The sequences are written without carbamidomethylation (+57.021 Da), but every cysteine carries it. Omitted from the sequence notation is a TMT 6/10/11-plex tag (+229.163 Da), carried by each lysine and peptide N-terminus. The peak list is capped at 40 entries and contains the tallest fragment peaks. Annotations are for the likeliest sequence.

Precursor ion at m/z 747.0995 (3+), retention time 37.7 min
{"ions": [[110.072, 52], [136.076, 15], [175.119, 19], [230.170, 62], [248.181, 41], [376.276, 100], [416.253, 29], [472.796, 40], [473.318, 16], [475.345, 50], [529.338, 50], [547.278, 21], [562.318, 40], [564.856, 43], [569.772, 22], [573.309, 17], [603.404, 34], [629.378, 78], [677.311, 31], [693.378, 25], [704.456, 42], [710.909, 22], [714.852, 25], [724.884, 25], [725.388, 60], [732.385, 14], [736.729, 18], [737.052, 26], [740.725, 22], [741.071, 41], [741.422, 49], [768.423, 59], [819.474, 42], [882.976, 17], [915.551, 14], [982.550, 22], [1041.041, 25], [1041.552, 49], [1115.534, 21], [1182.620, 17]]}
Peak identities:
mz,ion
376.276,y1 +K
475.345,y2 +V
603.404,y3 +Q
704.456,y4 +T
819.474,y5 +D
982.550,y6 +Y
1182.620,y8 +AE
416.253,b3++ +DKE
472.796,b4++ +I
529.338,b5++ +I
564.856,b6++ +A
629.378,b7++ +E
710.909,b8++ +Y
768.423,b9++ +D
882.976,b11++ +TQ
741.422,p-NH3+++
136.076,Y immonium
230.170,cleaved tag
Top candidate: DKEIIAEYDTQVK (confident, 99%)
Monoisotopic mass: 2238.2716 Da
Share of listed intensity explained: 55%
Bonds covered: 10 of 12
From protein: SLIT-ROBO Rho GTPase-activating protein 2 (Srgap2, D4A208)
Residues: 10-22
Organism: Rattus norvegicus
Precursor neutral mass: 2238.277 Da
Stretches of unproven order: D1-E3

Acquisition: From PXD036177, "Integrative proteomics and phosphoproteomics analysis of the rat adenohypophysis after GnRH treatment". Material from Rattus norvegicus was analysed. The peptides result from digestion with trypsin. The instrument in this experiment was Q Exactive HF; ions were fragmented by HCD.